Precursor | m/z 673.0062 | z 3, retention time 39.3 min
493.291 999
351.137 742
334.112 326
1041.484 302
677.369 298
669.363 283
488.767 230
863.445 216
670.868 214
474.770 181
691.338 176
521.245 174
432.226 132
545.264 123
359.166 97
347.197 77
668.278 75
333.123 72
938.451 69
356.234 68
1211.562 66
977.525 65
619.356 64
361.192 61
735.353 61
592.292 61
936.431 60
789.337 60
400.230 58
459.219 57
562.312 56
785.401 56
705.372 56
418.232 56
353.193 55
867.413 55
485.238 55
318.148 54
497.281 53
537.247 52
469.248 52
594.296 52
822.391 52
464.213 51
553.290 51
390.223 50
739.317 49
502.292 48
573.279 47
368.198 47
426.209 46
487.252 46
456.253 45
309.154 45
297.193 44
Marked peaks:
m/z 351.137: y3 +MNS
m/z 521.245: y5 +GI
m/z 668.278: y6 +M[Oxidation]
m/z 739.317: y7 +A
m/z 867.413: y8 +K
m/z 1041.484: y10 +SS
m/z 356.234: b3 +KQV
m/z 493.291: b4 +H
m/z 705.372: b6 +PD
m/z 353.193: b6²⁺
m/z 863.445: b8 +TG
m/z 432.226: b8²⁺
m/z 488.767: b9²⁺ +I
m/z 333.123: y3-H2O
m/z 334.112: y3-NH3
m/z 936.431: y9-H2O
m/z 822.391: y16-H2O²⁺
m/z 318.148: internal M[Oxidation]GI
Matches:
- KQVHPDTGISSKAM[Oxidation]GIMNS, moderate
- KQVHPDTGISSKAMGIM[Oxidation]NS, very low
Measured neutral mass: 2015.997 Da

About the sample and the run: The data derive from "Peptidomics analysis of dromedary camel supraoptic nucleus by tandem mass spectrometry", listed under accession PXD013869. The analysed material came from Camelus dromedarius. The sample: run type: fraction series; material: supraoptic nucleus; setting: winter; extract: aqueous 2,5-dihydroxybenzoic acid extract, C18 HPLC fraction. Which protease was used? None; the peptides were measured undigested. The measurements were made on impact HD.